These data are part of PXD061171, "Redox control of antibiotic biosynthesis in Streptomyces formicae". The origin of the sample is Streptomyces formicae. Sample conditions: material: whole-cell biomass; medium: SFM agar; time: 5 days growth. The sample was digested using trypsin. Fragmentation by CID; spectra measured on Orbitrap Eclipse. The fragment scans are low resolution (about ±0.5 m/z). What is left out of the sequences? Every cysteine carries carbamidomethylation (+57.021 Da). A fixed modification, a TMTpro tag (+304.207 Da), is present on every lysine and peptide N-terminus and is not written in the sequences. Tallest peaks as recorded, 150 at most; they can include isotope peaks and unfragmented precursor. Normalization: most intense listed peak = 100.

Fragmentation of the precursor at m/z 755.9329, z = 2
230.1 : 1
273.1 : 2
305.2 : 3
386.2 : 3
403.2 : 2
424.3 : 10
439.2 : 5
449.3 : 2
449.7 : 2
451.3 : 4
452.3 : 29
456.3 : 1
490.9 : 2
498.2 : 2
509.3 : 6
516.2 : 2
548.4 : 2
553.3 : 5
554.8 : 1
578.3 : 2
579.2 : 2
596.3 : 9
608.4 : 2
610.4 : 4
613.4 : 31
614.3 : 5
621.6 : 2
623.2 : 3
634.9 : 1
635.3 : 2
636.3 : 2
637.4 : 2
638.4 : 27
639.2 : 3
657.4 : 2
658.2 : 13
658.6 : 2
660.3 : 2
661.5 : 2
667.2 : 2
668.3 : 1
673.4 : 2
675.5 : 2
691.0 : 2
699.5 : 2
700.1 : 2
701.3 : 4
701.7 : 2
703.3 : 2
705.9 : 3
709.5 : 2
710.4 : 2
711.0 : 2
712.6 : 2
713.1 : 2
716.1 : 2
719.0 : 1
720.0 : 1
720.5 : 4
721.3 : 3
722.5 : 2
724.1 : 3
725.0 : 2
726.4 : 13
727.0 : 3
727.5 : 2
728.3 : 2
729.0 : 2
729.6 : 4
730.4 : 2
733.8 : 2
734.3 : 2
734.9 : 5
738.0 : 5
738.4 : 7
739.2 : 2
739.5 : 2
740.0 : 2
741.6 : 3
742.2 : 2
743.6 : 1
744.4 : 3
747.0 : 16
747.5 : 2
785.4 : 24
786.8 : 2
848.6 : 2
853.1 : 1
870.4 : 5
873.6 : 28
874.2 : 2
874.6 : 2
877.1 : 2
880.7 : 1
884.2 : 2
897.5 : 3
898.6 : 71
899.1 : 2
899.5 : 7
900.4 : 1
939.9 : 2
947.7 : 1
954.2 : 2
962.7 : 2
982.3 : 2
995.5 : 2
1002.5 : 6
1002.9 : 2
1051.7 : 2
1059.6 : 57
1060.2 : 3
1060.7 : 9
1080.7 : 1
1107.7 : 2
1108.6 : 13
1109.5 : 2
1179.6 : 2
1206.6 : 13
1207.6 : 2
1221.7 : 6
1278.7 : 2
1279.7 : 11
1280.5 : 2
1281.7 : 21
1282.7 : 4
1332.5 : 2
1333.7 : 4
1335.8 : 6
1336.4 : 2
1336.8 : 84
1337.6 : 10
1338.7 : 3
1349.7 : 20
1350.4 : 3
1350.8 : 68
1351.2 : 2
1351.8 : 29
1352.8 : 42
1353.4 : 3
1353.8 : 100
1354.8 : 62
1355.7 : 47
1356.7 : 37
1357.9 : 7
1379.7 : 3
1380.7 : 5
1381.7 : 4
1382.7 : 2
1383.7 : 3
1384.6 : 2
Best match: FGEFLPLLDR
How sure: near certain
Runners-up: none in contention
Elemental formula: C66[13C]7H112N14[15N]2O18
Mass error: -0.2 ppm
Intensity explained: 38%
Bonds covered: 8 of 9
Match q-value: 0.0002
Measured neutral mass: 1509.851 Da
Explained peaks:
386.2	y3-NH3
403.2	y3
424.3	a1
452.3	b1
509.3	b2
596.3	y5-NH3
610.4	a3
613.4	y5
614.3	y5 isotope
638.4	b3
639.2	b3 isotope
726.4	y6
747.0	parent-H2O^2
785.4	b4
873.6	y7
898.6	b5
1002.5	y8
1059.6	y9
1108.6	b7
1109.5	b7 isotope
1221.7	b8
1336.8	b9
1337.6	b9 isotope